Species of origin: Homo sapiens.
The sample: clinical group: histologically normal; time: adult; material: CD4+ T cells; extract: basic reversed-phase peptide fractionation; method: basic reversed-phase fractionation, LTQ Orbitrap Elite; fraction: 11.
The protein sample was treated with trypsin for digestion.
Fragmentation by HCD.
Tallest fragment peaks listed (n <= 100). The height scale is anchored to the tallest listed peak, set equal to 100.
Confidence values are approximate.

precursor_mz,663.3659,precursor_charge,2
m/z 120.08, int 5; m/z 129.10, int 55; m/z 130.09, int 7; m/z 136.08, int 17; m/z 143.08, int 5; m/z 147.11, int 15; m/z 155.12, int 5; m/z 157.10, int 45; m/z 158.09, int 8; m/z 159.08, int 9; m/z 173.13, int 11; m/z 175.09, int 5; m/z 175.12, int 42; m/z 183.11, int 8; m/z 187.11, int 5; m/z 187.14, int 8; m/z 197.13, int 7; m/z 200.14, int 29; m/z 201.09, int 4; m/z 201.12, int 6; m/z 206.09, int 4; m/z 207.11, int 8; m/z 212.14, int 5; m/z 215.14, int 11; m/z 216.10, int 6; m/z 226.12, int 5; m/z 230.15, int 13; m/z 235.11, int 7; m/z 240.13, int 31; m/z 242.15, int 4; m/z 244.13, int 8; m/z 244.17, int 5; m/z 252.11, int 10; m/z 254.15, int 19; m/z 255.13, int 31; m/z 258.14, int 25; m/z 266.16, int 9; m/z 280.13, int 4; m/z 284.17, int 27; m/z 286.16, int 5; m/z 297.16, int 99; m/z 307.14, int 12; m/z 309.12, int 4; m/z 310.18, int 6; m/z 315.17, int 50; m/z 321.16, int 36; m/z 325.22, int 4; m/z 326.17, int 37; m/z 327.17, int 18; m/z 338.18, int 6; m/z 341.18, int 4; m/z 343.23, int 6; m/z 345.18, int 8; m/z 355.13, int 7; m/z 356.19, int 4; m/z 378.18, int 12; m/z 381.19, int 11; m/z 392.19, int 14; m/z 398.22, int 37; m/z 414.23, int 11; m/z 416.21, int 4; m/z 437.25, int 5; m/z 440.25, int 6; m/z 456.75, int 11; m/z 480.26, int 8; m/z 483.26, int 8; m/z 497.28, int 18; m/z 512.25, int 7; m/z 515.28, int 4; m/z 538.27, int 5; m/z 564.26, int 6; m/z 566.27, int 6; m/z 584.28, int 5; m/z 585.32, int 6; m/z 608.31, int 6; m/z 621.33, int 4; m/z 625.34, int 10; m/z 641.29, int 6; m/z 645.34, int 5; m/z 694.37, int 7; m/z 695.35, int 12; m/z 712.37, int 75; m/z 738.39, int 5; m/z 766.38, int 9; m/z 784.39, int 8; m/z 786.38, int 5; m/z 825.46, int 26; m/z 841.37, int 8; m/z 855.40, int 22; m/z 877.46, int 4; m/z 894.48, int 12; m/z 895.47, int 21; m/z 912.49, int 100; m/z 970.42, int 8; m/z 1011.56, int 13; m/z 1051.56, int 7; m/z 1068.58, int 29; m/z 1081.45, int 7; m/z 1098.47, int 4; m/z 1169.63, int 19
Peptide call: [Carbamyl]-LTGVSISQVNHK
Est. probability: 99%
Mods: carbamylation on the N-terminus
Error: +5.5 ppm
Protein's organism: Homo sapiens
Explained peaks:
y8 912.49
b3-H2O 297.16
y6 712.37
a1 129.10
b3 315.17
b1 157.10
y3 398.22
b2-H2O 240.13
y10 1068.58
y2 284.17
y7 825.46
b2 258.14
y8-NH3 895.47
y11 1169.63
y4 497.28
y1 147.11
y9 1011.56
a2 230.15
y8-H2O 894.48
y6-NH3 695.35
y3-NH3 381.19
b4 414.23
y8^2+ 456.75
internal SI-CO 173.13
y5 625.34
internal NH 252.11
internal TG 159.08
y2-H2O 266.16
b5-H2O 483.26
y4-NH3 480.26
internal SI-H2O 183.11
internal TGVS 345.18
internal GVS 244.13
y1-NH3 130.09
y10-NH3 1051.56
y6-H2O 694.37
y5-NH3 608.31
internal SI 201.12
internal SQ 216.10
y11^2+ 585.32
internal VS 187.11
internal GVS-H2O 226.12
internal SISQ 416.21